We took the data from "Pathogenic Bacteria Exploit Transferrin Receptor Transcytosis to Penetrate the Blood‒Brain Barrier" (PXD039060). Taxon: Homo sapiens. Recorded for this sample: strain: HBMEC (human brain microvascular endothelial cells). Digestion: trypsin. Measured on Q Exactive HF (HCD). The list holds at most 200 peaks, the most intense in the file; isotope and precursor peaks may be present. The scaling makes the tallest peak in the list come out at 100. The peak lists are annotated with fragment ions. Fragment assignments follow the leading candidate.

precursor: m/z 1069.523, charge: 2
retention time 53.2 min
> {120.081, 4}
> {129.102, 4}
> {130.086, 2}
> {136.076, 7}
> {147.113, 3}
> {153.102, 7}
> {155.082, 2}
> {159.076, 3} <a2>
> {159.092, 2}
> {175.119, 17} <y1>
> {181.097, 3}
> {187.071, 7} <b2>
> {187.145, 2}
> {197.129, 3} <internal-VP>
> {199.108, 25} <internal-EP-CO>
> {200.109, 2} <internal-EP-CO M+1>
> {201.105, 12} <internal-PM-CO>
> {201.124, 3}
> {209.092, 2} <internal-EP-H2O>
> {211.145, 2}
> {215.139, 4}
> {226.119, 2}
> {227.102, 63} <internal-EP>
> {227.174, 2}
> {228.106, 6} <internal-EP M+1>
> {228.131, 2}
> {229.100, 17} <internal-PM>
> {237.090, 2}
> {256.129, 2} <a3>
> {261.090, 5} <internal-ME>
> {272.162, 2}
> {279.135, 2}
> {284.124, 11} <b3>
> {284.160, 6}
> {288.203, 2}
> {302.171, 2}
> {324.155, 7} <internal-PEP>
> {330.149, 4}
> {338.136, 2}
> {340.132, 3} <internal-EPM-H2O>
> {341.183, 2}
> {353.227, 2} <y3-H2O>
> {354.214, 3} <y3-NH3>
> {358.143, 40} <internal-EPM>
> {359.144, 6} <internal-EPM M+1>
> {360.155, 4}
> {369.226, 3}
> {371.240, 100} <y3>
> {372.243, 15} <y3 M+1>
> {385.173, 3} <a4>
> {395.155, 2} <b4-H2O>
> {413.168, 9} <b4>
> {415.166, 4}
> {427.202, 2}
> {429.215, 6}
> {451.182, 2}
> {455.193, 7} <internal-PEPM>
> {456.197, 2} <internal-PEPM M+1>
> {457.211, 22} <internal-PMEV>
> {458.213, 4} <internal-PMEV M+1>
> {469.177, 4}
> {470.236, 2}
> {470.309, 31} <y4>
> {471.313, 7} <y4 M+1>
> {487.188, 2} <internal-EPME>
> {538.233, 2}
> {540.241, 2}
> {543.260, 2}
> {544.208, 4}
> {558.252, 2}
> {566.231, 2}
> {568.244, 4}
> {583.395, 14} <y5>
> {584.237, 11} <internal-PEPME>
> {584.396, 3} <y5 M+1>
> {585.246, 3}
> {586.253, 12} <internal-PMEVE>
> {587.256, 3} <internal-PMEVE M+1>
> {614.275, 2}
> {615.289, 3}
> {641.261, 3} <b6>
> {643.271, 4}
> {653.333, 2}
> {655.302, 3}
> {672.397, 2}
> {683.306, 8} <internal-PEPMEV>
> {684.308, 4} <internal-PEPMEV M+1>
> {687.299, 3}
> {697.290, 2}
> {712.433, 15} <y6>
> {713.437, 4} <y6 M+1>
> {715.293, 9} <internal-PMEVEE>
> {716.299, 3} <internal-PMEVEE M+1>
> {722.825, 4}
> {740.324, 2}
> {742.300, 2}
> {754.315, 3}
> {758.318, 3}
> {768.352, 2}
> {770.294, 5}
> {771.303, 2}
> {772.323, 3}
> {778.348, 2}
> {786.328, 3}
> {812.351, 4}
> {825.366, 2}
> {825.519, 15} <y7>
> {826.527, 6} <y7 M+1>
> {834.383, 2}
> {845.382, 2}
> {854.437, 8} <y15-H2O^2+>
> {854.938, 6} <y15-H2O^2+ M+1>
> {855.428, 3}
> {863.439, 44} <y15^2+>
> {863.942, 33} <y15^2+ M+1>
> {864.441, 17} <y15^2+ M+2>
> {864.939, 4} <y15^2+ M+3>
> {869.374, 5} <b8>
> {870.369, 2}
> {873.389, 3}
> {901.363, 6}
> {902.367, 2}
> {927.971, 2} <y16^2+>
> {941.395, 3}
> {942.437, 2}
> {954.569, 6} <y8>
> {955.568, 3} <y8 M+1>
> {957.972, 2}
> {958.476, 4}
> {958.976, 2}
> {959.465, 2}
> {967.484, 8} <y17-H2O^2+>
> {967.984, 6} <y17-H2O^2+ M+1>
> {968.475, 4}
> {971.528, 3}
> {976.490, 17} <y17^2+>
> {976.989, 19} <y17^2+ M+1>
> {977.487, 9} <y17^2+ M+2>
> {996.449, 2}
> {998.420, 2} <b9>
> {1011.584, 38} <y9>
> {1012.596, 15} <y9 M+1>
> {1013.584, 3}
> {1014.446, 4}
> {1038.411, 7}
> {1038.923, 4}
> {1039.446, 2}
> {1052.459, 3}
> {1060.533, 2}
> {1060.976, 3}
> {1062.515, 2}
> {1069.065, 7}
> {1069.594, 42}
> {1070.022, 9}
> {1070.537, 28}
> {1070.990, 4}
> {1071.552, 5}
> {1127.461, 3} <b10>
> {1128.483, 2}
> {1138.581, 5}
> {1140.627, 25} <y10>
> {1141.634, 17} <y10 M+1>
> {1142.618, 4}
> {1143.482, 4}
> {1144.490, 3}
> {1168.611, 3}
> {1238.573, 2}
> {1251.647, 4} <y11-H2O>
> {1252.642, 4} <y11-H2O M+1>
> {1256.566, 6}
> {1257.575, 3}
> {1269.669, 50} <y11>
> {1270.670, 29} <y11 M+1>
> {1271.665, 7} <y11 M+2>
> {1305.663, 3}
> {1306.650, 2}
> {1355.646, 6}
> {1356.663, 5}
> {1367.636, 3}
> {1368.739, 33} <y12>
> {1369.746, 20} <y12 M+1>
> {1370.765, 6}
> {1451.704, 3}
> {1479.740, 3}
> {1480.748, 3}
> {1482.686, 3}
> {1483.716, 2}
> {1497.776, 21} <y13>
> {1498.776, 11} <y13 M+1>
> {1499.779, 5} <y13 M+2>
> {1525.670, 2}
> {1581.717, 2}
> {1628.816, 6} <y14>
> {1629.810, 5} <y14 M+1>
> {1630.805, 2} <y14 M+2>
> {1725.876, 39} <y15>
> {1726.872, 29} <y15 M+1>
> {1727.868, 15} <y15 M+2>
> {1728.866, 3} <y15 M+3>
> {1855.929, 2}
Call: GEPEPMEVEEGELEIVPVR
Confidence: high, 99%
Modified residues: none
Elemental formula: C92H148N22O34S
Matched intensity: 73%
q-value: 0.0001
Protein's organism: Homo sapiens
Order not shown by the fragments: G1-E2, P17-V18